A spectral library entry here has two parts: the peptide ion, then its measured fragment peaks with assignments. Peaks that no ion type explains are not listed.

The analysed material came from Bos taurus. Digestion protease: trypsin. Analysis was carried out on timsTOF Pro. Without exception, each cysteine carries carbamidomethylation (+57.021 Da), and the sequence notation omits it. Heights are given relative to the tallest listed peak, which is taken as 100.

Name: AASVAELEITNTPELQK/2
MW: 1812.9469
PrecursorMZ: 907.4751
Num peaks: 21
275.171 11 y2
311.168 14 b4-H2O
382.206 16 b5-H2O
511.243 45 b6-H2O
517.294 10 y4
529.261 12 b6
614.344 82 y5
624.335 12 b7-H2O
642.338 57 b7
715.393 77 y6
771.379 26 b8
884.466 49 b9
898.966 15 parent-NH3++
930.480 82 y8
985.512 10 b10
1043.545 100 y9
1172.612 55 y10
1200.606 12 b12
1285.682 23 y11
1414.720 12 y12
1415.729 12 y12 M+1
Est. probability: 99%

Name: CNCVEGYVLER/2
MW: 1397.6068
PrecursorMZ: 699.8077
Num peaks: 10
418.079 14 b3-NH3
435.108 31 b3
516.308 25 y4
663.221 30 b5
720.233 15 b6
736.404 20 y6
865.436 100 y7
964.499 62 y8
1124.530 11 y9
1398.604 24 parent
Est. probability: 99%

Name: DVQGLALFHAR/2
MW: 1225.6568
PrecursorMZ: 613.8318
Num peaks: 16
215.104 10 b2
326.133 6 b3-NH3
343.156 7 b3
366.185 4 y3-NH3
383.212 21 y3
400.180 14 b4
469.253 5 int ALFH
506.783 5 y9++
513.255 5 y4-NH3
530.281 35 y4
643.365 29 y5
697.369 16 y6-NH3
714.399 100 y6
827.478 7 y7
884.501 99 y8
1012.565 42 y9
Est. probability: 99%

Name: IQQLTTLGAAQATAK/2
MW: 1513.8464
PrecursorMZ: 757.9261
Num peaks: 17
352.192 8 b3-H2O
370.205 68 b3
483.294 23 b4
566.320 17 b5-H2O
628.356 13 y13-H2O++
628.854 16 y13-H2O++ M+1
637.347 10 y13++
660.359 16 y7
668.358 16 b6-NH3
701.381 8 y14++
717.383 100 y8
798.469 11 b7
830.468 26 y9
931.512 80 y10
1032.559 93 y11
1145.648 26 y12
1273.699 16 y13
Est. probability: 99%

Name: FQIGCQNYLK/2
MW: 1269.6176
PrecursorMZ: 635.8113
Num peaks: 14
242.187 5 y2-H2O
276.131 23 b2
389.216 4 b3
403.134 9 int CQN
423.265 9 y3
433.197 6 y7-NH3++
519.250 5 int QNYL
537.311 7 y4
566.199 5 int CQNY
648.328 5 y5-NH3
825.390 10 y6
882.404 79 y7
995.492 100 y8
1106.527 5 b9-H2O
Est. probability: 99%